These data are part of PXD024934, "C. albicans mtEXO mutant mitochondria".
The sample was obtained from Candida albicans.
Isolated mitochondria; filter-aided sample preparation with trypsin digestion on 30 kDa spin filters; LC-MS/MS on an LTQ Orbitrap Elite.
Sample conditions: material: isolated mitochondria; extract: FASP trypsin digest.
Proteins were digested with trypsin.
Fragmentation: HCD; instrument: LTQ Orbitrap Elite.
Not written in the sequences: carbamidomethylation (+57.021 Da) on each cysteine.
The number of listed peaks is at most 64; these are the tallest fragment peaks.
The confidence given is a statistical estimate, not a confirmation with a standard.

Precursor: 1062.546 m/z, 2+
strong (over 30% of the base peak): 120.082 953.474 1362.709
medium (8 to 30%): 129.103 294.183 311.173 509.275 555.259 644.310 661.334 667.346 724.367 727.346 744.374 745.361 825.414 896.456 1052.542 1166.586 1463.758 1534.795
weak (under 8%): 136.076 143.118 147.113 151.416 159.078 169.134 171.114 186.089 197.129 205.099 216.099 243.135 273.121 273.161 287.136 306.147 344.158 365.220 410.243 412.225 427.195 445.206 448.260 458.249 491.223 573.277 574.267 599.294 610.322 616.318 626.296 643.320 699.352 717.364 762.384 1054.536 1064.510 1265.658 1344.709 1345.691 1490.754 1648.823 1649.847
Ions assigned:
147.113: y1+ +K
294.183: y2+ +F
365.220: y3+ +A
509.275: y5+ +GS
610.322: y6+ +T
667.346: y7+ +G
724.367: y8+ +G
825.414: y9+ +T
896.456: y10+ +A
953.474: y11+ +G
1052.542: y12+ +V
1166.586: y13+ +N
1265.658: y14+ +V
1362.709: y15+ +P
1463.758: y16+ +T
1534.795: y17+ +A
171.114: b2+ +GL
661.334: b7+
762.384: b8+ +T
129.103: y1-H2O+
1344.709: y15-H2O+
1345.691: y15-NH3+
643.320: b7-H2O+
644.310: b7-NH3+
744.374: b8-H2O+
745.361: b8-NH3+
1054.536: b11-H2O+
143.118: a2+
159.078: int(GT)
169.134: int(PV-CO)
186.089: int(NA)
197.129: int(PV)
205.099: int(FG)
216.099: int(TN)
273.121: int(GTN)
287.136: int(TNA)
306.147: int(FGT)
311.173: int(PVN)
344.158: int(GTNA)
410.243: int(PVNV)
120.082: imm F
Sequence: GLFGTNATPVNVGATGGTGSAFK
P(correct): 0.99
Modifications: none | Monoisotopic mass: 2123.0647 Da | Protein's organism: Candida albicans | Neutral mass: 2123.077 Da